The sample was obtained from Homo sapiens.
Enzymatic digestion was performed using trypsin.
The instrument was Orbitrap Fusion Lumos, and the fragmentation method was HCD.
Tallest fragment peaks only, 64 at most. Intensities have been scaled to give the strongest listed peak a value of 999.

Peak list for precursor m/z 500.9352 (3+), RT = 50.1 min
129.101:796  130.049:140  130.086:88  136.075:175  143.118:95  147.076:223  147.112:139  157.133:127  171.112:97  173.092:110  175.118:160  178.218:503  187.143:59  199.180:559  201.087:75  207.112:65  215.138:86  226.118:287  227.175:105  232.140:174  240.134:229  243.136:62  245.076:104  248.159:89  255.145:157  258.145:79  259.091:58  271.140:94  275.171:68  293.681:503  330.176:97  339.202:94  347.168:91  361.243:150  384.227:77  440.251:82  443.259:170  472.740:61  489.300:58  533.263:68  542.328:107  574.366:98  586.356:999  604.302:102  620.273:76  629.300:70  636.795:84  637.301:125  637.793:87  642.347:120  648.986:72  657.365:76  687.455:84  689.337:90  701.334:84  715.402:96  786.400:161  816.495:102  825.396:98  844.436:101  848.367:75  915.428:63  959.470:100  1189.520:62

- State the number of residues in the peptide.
  12 residues.

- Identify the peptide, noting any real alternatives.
  - SK[+114.0429]LVDEEPQLTK	99%

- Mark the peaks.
  129.10: y1-H2O
130.09: y1-NH3
147.11: y1
248.16: y2
293.68: y5 2+
330.18: b2
339.20: int(PQL)
361.24: y3
440.25: int(PQLT)
443.26: b3
489.30: y4
542.33: b4
586.36: y5
715.40: y6
786.40: b6
844.44: y7
915.43: b7
959.47: y8

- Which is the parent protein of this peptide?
  ATP-binding cassette sub-family F member 2 (ABCF2, Q9UG63), residues 607 to 618.